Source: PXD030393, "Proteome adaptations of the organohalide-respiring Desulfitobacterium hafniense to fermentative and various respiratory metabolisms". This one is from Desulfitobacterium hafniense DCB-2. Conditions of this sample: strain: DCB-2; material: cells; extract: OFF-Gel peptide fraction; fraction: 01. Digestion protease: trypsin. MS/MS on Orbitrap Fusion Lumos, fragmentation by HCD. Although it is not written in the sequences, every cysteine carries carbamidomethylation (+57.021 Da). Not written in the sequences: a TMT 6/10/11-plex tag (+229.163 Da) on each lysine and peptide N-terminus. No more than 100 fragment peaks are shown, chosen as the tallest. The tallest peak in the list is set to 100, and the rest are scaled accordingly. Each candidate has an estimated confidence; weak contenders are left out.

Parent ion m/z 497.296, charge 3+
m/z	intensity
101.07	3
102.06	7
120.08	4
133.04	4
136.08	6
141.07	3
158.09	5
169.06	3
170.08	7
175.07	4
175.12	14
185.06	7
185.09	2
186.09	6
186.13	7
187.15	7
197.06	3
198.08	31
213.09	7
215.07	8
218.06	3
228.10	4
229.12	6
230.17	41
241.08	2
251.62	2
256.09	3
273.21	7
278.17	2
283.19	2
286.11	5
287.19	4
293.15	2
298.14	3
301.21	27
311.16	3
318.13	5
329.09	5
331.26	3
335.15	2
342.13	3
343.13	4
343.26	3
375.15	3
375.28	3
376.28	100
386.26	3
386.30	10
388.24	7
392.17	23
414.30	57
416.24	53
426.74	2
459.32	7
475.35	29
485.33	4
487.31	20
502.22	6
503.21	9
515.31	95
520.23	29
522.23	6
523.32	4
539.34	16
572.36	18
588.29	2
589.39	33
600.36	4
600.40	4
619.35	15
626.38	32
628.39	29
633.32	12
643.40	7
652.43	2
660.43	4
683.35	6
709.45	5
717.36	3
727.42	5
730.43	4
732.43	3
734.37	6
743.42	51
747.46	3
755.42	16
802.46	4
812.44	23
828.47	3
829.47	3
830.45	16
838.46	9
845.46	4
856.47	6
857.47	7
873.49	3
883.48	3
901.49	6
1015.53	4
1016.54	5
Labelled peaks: 102.06 [imm. E], 158.09 [internal AN-CO], 186.09 [internal AN], 229.12 [internal EV], 230.17 [whole tag], 287.19 [b1], 376.28 [y1], 388.24 [a2], 416.24 [b2], 475.35 [y2], 487.31 [a3], 515.31 [b3], 572.36 [y3-NH3], 589.39 [y3], 600.40 [a4], 628.39 [b4], 643.40 [y4-NH3], 660.43 [y4], 730.43 [y5-NH3], 743.42 [b5], 747.46 [y5], 802.46 [a6], 812.44 [b6-H2O], 830.45 [b6], 845.46 [y6-NH3], 873.49 [a7], 883.48 [b7-H2O], 901.49 [b7], 1015.53 [b8], 1016.54 [b8 isotope]
What it could be:
  GEVIDSANVK | almost certain
Modifications: only the fixed ones | Molecular formula: C59[13C]8H114N14[15N]2O21 | Monoisotopic mass: 1488.8554 Da | Share of listed intensity explained: 53% | Source protein: Ig-like, group 2 (Dhaf_4447, B8FVQ0) | Location: 658-667 | Taxon: Desulfitobacterium hafniense | Measured neutral mass: 1488.866 Da | Residues the ladder does not order: none